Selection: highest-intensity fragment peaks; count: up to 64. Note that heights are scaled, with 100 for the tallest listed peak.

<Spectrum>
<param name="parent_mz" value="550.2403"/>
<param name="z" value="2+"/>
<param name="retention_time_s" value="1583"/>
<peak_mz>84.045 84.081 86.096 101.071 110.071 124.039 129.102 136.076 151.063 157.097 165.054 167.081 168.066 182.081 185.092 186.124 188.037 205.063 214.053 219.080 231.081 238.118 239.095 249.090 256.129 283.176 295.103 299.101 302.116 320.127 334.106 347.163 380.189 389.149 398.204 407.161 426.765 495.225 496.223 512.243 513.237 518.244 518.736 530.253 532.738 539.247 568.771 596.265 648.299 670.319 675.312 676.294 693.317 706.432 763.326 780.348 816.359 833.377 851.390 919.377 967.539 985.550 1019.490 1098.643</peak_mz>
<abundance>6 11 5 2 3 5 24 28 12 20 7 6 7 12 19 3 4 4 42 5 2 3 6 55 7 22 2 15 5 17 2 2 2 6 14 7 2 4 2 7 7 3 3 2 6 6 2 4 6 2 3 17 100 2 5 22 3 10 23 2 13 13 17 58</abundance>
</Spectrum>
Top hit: TM[Oxidation]ASPGKDNY
Chance of being right: 99%
Other candidates: -
Molecular formula: C45H70N12O18S
Calculated mass: 1098.4652 Da
Explained intensity: 56%
Cleavages seen: 6 of 9
Protein match: Importin subunit alpha-7 (KPNA6, O60684)
Residues: 3-12
Species: Homo sapiens
Measured neutral mass: 1098.466 Da
Order not fixed by the main ion series: T1-M2, K7-N9
Peak identities: 182.08 y1 +Y, 539.25 y4 +KDN, 596.27 y5 +G, 693.32 y6 +P, 347.16 y6 2+, 780.35 y7 +S, 851.39 y8 +A, 249.09 b2 +TM[Oxidation], 320.13 b3 +A, 407.16 b4 +S, 675.31 y6-H2O, 676.29 y6-NH3, 763.33 y7-NH3, 833.38 y8-H2O, 185.09 b2-CH4SO, 231.08 b2-H2O, 256.13 b3-CH4SO, 302.12 b3-H2O, 389.15 b4-H2O, 186.12 internal GK, 219.08 internal M[Oxidation]A, 283.18 internal PGK, 398.20 internal PGKD, 512.24 internal PGKDN, 84.08 K-NH3 immonium, 136.08 Y immonium

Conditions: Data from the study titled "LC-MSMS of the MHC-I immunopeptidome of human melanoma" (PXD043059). This sample is of Homo sapiens origin. Measurement was carried out with no protease digestion. MS used: orbitrap.